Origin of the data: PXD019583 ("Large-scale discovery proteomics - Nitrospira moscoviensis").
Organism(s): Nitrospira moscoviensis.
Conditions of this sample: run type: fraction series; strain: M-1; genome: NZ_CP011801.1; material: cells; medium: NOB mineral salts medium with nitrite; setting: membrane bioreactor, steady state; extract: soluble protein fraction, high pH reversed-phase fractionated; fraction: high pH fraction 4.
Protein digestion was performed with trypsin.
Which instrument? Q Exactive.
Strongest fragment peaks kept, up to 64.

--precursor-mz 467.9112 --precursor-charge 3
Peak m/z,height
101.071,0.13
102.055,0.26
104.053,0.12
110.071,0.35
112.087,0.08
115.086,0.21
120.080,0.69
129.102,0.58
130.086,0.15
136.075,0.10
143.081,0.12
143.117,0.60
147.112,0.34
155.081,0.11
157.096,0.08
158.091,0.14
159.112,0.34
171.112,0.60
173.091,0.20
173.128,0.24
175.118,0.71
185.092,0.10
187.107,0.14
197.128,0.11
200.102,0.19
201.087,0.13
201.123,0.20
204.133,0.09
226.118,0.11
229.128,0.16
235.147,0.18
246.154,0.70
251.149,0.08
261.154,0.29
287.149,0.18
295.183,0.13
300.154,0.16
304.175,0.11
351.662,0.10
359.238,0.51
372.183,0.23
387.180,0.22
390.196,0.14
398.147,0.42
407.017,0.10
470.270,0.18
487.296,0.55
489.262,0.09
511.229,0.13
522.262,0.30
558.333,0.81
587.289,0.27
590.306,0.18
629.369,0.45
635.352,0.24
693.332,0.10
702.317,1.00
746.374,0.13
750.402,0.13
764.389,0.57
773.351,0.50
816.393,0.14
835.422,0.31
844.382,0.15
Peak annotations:
m/z 101.071: imm(Q)
m/z 112.087: imm(R-NH3)
m/z 115.086: internal-AA-CO
m/z 120.080: imm(F)
m/z 143.081: internal-AA
m/z 158.091: y1-NH3
m/z 175.118: y1
m/z 200.102: internal-AQ
m/z 229.128: y2-NH3
m/z 246.154: y2
m/z 287.149: b2-NH3
m/z 304.175: b2
m/z 351.662: b6^2
m/z 359.238: y3
m/z 387.180: b7^2
m/z 470.270: y4-NH3
m/z 487.296: y4
m/z 558.333: y5
m/z 587.289: b5
m/z 629.369: y6
m/z 702.317: b6
m/z 773.351: b7
m/z 816.393: a8
m/z 844.382: b8
Likeliest peptide: FRAPDDAAAQLAR
Confidence: 99%
Competing matches: none found
PTMs: none
Molecular formula: C60H96N20O19
Calculated monoisotopic mass: 1400.7161 Da
Precursor error: -3.1 ppm
Cleavages seen: 9 of 12
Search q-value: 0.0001
Source protein: Glycoside hydrolase, family 57 (NITMOv2_3743, A0A0K2GH10)
Residues: 242-254
Measured neutral mass: 1400.712 Da
Order taken from the database: F1-R2, A3-D5
Probable second peptide in the scan: VAELFEAR, charge 2, m/z 467.75; its peaks: b2 171.112, b3 300.154, y4 522.262, y6 764.389, y7 835.422